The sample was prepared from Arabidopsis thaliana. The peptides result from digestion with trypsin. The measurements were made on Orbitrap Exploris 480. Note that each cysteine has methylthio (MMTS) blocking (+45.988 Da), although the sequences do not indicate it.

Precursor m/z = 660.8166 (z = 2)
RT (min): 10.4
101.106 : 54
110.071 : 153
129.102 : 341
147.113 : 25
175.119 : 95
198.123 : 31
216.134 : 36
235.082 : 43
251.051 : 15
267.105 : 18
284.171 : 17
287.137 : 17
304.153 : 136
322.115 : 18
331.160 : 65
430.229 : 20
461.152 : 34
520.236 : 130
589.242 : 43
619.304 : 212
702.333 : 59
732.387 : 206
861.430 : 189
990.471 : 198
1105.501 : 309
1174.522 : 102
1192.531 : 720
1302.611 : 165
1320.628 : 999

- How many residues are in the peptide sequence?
  It has 11 residues.

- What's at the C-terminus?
  Arginine, written R.

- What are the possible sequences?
  1) KSDEEIVSEER, high, 99%

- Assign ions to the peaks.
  [(175.12, "y1"), (520.24, "y4"), (619.30, "y5"), (732.39, "y6"), (861.43, "y7"), (990.47, "y8"), (1105.50, "y9"), (1192.53, "y10"), (216.13, "b2"), (331.16, "b3"), (589.24, "b5"), (702.33, "b6"), (287.14, "y2-NH3"), (1174.52, "y10-H2O"), (198.12, "b2-H2O"), (101.11, "a1"), (1320.63, "precursor"), (461.15, "int. SDEE")]

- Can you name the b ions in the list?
  b2, b3, b5 and b6.